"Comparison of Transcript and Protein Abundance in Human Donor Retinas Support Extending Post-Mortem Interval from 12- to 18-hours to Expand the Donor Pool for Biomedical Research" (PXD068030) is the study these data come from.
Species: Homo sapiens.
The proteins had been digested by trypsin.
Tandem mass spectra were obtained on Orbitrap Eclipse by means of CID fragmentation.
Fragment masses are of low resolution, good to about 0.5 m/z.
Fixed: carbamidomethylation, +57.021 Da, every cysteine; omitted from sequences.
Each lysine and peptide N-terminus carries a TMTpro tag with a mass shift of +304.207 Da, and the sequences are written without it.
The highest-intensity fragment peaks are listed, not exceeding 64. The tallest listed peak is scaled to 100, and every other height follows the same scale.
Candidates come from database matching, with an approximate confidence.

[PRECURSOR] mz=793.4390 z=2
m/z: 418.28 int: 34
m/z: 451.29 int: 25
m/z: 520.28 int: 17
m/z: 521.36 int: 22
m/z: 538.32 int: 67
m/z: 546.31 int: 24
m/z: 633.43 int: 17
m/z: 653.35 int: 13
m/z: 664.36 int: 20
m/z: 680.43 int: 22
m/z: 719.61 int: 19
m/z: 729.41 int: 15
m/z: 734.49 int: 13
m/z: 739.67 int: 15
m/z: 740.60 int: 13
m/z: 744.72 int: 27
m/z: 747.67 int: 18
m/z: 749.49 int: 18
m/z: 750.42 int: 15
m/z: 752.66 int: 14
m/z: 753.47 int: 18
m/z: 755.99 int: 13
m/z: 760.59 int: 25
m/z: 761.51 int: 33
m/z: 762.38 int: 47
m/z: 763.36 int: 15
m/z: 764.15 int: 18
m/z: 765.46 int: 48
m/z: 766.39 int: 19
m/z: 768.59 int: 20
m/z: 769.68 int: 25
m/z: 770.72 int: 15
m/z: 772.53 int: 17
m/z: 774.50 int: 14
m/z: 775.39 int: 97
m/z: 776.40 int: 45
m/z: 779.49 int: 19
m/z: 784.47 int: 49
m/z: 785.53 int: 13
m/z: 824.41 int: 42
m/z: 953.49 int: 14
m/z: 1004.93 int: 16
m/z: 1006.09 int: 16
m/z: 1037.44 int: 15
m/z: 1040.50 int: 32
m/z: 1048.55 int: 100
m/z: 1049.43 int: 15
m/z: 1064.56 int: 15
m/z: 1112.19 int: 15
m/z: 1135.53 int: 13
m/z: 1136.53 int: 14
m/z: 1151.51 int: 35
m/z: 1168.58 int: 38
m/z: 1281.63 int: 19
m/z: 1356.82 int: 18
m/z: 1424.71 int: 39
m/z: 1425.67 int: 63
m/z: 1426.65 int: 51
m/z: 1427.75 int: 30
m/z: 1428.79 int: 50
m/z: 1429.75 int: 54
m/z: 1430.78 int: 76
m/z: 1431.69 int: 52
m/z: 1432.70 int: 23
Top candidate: IQSEGNDSK
Confidence: 0.99
Mods: only the fixed ones | Monoisotopic mass: 1584.8604 Da | Error: +1.9 ppm | Bond coverage: 7 of 8 | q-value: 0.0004 | From protein: Coiled-coil domain-containing protein 82 (CCDC82, Q8N4S0) | Species: Homo sapiens
Fragment matches: b7 (1048.55), y2 (538.32), precursor-H2O++ (784.47), b4 (762.38), y5 (824.41), y8 (1168.58), b1 (418.28), y7 (1040.50), y1 (451.29), b2 (546.31), b3 (633.43), y2-H2O (520.28), b4 13C (763.36), b7 13C (1049.43), y6 (953.49), y3 (653.35), b8 (1135.53)